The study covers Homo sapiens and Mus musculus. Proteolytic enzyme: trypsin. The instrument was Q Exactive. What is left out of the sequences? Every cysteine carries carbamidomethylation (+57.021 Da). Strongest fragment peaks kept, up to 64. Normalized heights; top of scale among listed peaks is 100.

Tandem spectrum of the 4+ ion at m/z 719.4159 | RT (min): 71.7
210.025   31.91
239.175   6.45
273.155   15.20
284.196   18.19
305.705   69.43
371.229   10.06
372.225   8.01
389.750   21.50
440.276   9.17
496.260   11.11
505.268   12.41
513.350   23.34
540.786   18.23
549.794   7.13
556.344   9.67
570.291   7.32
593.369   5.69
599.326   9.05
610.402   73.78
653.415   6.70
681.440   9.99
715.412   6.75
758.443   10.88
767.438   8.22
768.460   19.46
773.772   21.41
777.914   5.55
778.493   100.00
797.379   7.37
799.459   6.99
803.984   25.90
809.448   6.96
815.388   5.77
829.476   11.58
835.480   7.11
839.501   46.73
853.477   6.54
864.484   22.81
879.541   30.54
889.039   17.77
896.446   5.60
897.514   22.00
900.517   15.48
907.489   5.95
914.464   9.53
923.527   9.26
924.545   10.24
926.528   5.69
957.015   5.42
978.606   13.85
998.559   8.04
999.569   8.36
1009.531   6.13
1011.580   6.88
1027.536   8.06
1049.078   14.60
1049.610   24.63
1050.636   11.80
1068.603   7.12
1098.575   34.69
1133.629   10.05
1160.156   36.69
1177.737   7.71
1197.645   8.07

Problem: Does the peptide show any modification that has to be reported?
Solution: None.

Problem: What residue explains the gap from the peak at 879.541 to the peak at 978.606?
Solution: It works out to 99.065, which fits valine (V) (residue mass 99.068).

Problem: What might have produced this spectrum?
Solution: ALVSGKPAESSAVAATEKKAVTPAPPIKR
Estimated probability: 99%

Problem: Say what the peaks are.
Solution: 513.35 [y4], 610.40 [y5], 305.71 [y5 2+], 681.44 [y6], 778.49 [y7], 389.75 [y7 2+], 879.54 [y8], 440.28 [y8 2+], 978.61 [y9], 1177.74 [y11], 653.42 [y12 2+], 768.46 [y14 2+], 803.98 [y15 2+], 839.50 [y16 2+], 889.04 [y17 2+], 924.55 [y18 2+], 1011.58 [y20 2+], 1160.16 [y23 2+], 773.77 [y23 3+], 835.48 [y25 3+], 864.48 [y26 3+], 897.51 [y27 3+], 284.20 [b3], 371.23 [b4], 556.34 [b6], 853.48 [b9], 1027.54 [b11], 1098.58 [b12], 549.79 [b12 2+], 1197.65 [b13], 599.33 [b13 2+], 998.56 [b21 2+], 1049.08 [b22 2+], 593.37 [y5-NH3], 1009.53 [b11-H2O], 505.27 [b11-H2O 2+], 540.79 [b12-H2O 2+], 273.16 [internal-SGK], 372.23 [internal-VSGK]

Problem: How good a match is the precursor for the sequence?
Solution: The theoretical m/z is 719.4157, which gives an error of +0.2 ppm.